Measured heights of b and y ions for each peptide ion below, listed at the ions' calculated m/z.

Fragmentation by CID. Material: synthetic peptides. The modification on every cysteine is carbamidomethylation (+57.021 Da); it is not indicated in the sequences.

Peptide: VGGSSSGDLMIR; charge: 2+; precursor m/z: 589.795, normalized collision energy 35
	175.119,5% <y1>
	214.119,8% <b3>
	288.203,19% <y2>
	301.151,11% <b4>
	352.692,7% <y6²⁺>
	388.183,5% <b5>
	419.243,32% <y3>
	439.724,18% <y8²⁺>
	475.215,10% <b6>
	483.240,3% <y9²⁺>
	511.750,18% <y10²⁺>
	532.328,35% <y4>
	540.261,26% <y11²⁺>
	647.263,32% <b8>
	704.376,93% <y6>
	760.347,9% <b9>
	791.408,100% <y7>
	878.440,82% <y8>
	891.388,9% <b10>
	965.472,17% <y9>
	1004.472,14% <b11>
	1022.494,26% <y10>
	1079.515,25% <y11>

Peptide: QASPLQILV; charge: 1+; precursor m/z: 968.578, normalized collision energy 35
	472.313,5% <y4>
	497.272,8% <b5>
	625.330,12% <b6>
	682.450,67% <y6>
	738.414,77% <b7>
	769.482,33% <y7>
	851.499,100% <b8>

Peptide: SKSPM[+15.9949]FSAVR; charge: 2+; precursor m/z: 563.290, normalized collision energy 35
	175.119,3% <y1>
	216.134,38% <b2>
	274.187,2% <y2>
	303.166,21% <b3>
	345.224,2% <y3>
	363.684,2% <y6²⁺>
	400.219,2% <b4>
	412.210,25% <y7²⁺>
	432.257,5% <y4>
	455.726,26% <y8²⁺>
	476.234,2% <b9²⁺>
	519.774,6% <y9²⁺>
	547.254,4% <b5>
	579.325,11% <y5>
	726.360,4% <y6>
	781.355,2% <b7>
	823.413,92% <y7>
	852.392,2% <b8>
	910.445,100% <y8>
	951.460,4% <b9>

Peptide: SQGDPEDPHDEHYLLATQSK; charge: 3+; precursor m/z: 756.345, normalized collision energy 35
	388.146,7% <b4>
	534.288,2% <y5>
	595.314,2% <y10²⁺>
	614.242,2% <b6>
	647.372,3% <y6>
	672.758,2% <b12²⁺>
	721.357,4% <y12²⁺>
	729.269,12% <b7>
	760.456,2% <y7>
	769.884,28% <y13²⁺>
	810.832,1% <b14²⁺>
	827.397,5% <y14²⁺>
	867.374,2% <b15²⁺>
	891.918,2% <y15²⁺>
	923.520,2% <y8>
	940.445,100% <y16²⁺>
	997.958,4% <y17²⁺>
	1017.445,3% <b18²⁺>
	1026.469,65% <y18²⁺>
	1060.579,1% <y9>
	1078.407,2% <b10>
	1189.621,2% <y10>
	1304.648,1% <y11>

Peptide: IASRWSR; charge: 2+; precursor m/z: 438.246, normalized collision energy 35
	175.119,59% <y1>
	185.128,30% <b2>
	262.151,24% <y2>
	272.160,19% <b3>
	302.669,16% <y4²⁺>
	307.674,16% <b5²⁺>
	346.185,30% <y5²⁺>
	351.190,11% <b6²⁺>
	381.704,54% <y6²⁺>
	428.262,100% <b4>
	448.230,46% <y3>
	604.331,8% <y4>
	614.341,59% <b5>
	691.363,14% <y5>
	701.373,62% <b6>
	762.401,8% <y6>

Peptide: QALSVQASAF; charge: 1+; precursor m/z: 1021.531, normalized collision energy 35
	499.287,11% <b5>
	523.251,37% <y5>
	622.320,11% <y6>
	627.346,13% <b6>
	698.383,19% <b7>
	709.352,7% <y7>
	785.415,30% <b8>
	822.436,23% <y8>
	856.452,100% <b9>
	893.473,3% <y9>

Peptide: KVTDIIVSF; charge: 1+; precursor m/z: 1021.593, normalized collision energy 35
	329.218,2% <b3>
	444.245,8% <b4>
	557.329,17% <b5>
	670.413,40% <b6>
	769.482,100% <b7>
	856.514,55% <b8>

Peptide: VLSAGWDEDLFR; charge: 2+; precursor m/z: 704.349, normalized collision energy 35
	213.160,6% <b2>
	300.192,8% <b3>
	322.187,11% <y2>
	371.229,4% <b4>
	428.250,7% <b5>
	435.271,11% <y3>
	490.727,4% <y7²⁺>
	519.238,6% <y8²⁺>
	550.298,13% <y4>
	554.757,5% <y9²⁺>
	598.273,100% <y10²⁺>
	614.330,21% <b6>
	654.815,12% <y11²⁺>
	679.341,22% <y5>
	729.357,8% <b7>
	794.368,69% <y6>
	858.399,4% <b8>
	973.426,6% <b9>
	980.447,49% <y7>
	1037.469,88% <y8>
	1086.510,5% <b10>
	1108.506,31% <y9>
	1195.538,92% <y10>
	1233.579,6% <b11>

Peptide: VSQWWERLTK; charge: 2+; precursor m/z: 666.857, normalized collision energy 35
	248.160,12% <y2>
	315.166,14% <b3>
	361.245,5% <y3>
	416.737,3% <y6²⁺>
	486.738,4% <b7²⁺>
	501.246,18% <b4>
	509.777,7% <y7²⁺>
	517.346,52% <y4>
	543.280,6% <b8²⁺>
	573.806,39% <y8²⁺>
	593.804,20% <b9²⁺>
	617.322,100% <y9²⁺>
	646.388,44% <y5>
	687.325,10% <b5>
	816.367,12% <b6>
	832.468,78% <y6>
	972.469,21% <b7>
	1018.547,74% <y7>
	1085.553,44% <b8>
	1146.605,7% <y8>
	1186.600,52% <b9>
	1233.637,2% <y9>